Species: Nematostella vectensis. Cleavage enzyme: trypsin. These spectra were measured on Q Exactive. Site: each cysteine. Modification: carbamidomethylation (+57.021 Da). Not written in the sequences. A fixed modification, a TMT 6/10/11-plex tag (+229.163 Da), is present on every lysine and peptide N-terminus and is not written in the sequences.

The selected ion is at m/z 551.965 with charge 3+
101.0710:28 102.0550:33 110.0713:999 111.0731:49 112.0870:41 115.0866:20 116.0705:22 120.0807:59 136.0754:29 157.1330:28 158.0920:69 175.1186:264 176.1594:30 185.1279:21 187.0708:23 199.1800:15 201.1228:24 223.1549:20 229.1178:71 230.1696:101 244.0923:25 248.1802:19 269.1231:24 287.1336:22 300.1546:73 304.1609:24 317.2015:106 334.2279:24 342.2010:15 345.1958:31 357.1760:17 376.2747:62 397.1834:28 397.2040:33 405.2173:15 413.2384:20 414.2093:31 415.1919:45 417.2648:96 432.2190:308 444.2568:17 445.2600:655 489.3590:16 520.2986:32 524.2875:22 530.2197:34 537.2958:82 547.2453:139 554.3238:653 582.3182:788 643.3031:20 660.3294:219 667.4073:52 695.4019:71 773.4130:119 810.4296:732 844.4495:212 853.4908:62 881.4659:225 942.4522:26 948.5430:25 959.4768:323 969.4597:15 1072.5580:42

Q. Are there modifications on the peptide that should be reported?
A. No.

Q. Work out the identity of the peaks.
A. 175.12 (y1 +R), 304.16 (y2 +E), 432.22 (y3 +Q), 547.25 (y4 +D), 660.33 (y5 +L), 773.41 (y6 +L), 844.45 (y7 +A), 959.48 (y8 +D), 1072.56 (y9 +I), 317.20 (b1 +S), 445.26 (b2 +Q), 582.32 (b3 +H), 695.40 (b4 +I), 810.43 (b5 +D), 881.47 (b6 +A), 554.32 (b8++ +LL), 158.09 (y1-NH3), 287.13 (y2-NH3), 414.21 (y3-H2O), 415.19 (y3-NH3), 530.22 (y4-NH3), 643.30 (y5-NH3), 942.45 (y8-NH3), 397.20 (b5-NH3++), 417.26 (a2), 667.41 (a4), 157.13 (int AL-CO), 185.13 (int AL), 187.07 (int DA), 201.12 (int ID-CO), 229.12 (int ID), 244.09 (int DQ), 300.15 (int IDA), 342.20 (int LLD), 357.18 (int LDQ), 413.24 (int IDAL), 101.07 (imm Q), 102.06 (imm E), 110.07 (imm H), 112.09 (imm R-NH3), 230.17 (intact tag), 111.07 (imm H iso1)

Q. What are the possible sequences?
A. SQHIDALLDQER 99%

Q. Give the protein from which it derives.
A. Uncharacterized protein (NEMVEDRAFT_v1g234158, A7RLH8), residues 23 to 34.

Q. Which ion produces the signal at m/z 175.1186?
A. The peak at m/z 175.1186 is y1: the last residue (R), charge 1+.

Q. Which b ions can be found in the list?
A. b1, b2, b3, b4, b5, b6 and b8.